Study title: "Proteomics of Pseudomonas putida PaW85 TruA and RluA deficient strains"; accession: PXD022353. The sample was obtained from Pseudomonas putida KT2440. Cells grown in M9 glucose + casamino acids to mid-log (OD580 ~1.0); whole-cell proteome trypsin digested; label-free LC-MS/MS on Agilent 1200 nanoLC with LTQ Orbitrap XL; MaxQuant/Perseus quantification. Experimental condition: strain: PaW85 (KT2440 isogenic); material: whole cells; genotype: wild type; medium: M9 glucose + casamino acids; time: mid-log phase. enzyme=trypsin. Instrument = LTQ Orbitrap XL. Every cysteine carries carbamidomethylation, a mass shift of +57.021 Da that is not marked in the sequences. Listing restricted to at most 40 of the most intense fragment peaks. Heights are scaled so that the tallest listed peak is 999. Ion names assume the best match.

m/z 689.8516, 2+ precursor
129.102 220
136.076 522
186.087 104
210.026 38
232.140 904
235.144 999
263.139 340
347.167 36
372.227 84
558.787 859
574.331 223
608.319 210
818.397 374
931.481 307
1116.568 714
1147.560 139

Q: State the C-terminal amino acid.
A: R = arginine.

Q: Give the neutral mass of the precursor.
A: 1377.689 Da, obtained as 2 × (m/z − 1.00728).

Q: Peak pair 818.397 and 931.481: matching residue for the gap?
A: gap=113.084; residue=leucine or isoleucine (L/I); residue mass=113.084

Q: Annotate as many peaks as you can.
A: 232.140 (y2); 347.167 (y3); 574.331 (y5); 818.397 (y7); 931.481 (y8); 1116.568 (y10); 558.787 (y10^2); 608.319 (y11^2); 263.139 (b2); 1147.560 (b10); 235.144 (a2); 186.087 (internal-GQ); 136.076 (imm(Y))

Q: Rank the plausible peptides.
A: YVGQLEDKVDGR
Reliability: 0.99